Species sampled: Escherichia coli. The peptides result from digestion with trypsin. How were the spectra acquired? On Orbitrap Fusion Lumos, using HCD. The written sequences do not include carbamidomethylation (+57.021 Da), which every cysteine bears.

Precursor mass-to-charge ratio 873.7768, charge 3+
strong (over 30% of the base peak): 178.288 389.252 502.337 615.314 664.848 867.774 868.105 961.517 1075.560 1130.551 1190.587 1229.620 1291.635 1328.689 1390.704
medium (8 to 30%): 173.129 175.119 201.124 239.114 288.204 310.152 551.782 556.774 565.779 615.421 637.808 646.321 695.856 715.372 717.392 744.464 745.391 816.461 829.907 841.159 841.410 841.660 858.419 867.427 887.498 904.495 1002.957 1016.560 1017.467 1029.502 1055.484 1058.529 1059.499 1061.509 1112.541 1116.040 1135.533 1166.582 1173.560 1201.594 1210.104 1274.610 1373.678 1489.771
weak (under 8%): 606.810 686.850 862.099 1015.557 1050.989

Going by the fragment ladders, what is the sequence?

Since the precursor at m/z 873.7768 has charge 3+, its neutral mass is 2618.309 Da.

We read the y series from the C-terminus, starting from water plus a proton (19.018):
y1 175.119: +156.101 = R
y2 288.204: +113.085 = L/I
y3 389.252: +101.048 = T
y4 502.337: +113.085 = L/I
y5 615.421: +113.084 = L/I
y6 744.464: +129.043 = E
y7 904.495: +160.031 = C(+57.02)
y8 961.517: +57.022 = G
y9 1075.560: +114.043 = N
y10 1190.587: +115.027 = D
y11 1291.635: +101.048 = T
y12 1390.704: +99.069 = V
y13 1489.771: +99.067 = V
How far from the last y ion to MH+? 1129.54 = residues not identified by this step

We read the b series from the N-terminus, starting from a proton (1.007):
b2 201.124: +200.117 = a gap (could be L/I + S, or T + V, in either order)
b ion 1017.467: +816.343 = residues not identified by this step
b ion 1130.551: +113.084 = L/I
b ion 1229.620: +99.069 = V
b ion 1328.689: +99.069 = V

That gives <gap 200.117><gap 816.343>LVVTDNGCELLTLR; these steps do not settle the rest. Leu and Ile weigh the same, so both are written L.

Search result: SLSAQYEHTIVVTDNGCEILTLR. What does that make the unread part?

200.117 Da is SL, whose residues add up to 200.116.
816.343 Da is SAQYEHT, whose residues add up to 816.340.
Its calculated mass is 2618.301 Da, and the precursor gives 2618.309.

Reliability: 0.99
Matched peaks: y1 +R (175.119) | y2 +L (288.204) | y3 +T (389.252) | y4 +L (502.337) | y5 +I (615.421) | y6 +E (744.464) | y7 +C (904.495) | y8 +G (961.517) | y9 +N (1075.560) | y10 +D (1190.587) | y11 +T (1291.635) | y11^2 (646.321) | y12 +V (1390.704) | y12^2 (695.856) | y13 +V (1489.771) | y13^2 (745.391) | y21^2 (1210.104) | b2 +SL (201.124) | b9 (1017.467) | b10 +I (1130.551) | b10^2 (565.779) | b11 +V (1229.620) | b11^2 (615.314) | b12 +V (1328.689) | b12^2 (664.848) | b13^2 +T (715.372) | b15^2 +DN (829.907) | b16^2 +G (858.419) | b18^2 +CE (1002.957) | b19^2 +I (1059.499) | b20^2 +L (1116.040) | y9-NH3 (1058.529) | y10-NH3 (1173.560) | y11-NH3 (1274.610) | y11-NH3^2 (637.808) | y12-NH3 (1373.678) | y12-H2O^2 (686.850) | y21-NH3^2 (1201.594) | b10-H2O (1112.541) | b10-H2O^2 (556.774) | b19-NH3^2 (1050.989) | a2 (173.129) | parent-H2O^3 (867.774) | parent-NH3^3 (868.105) | int HT (239.114)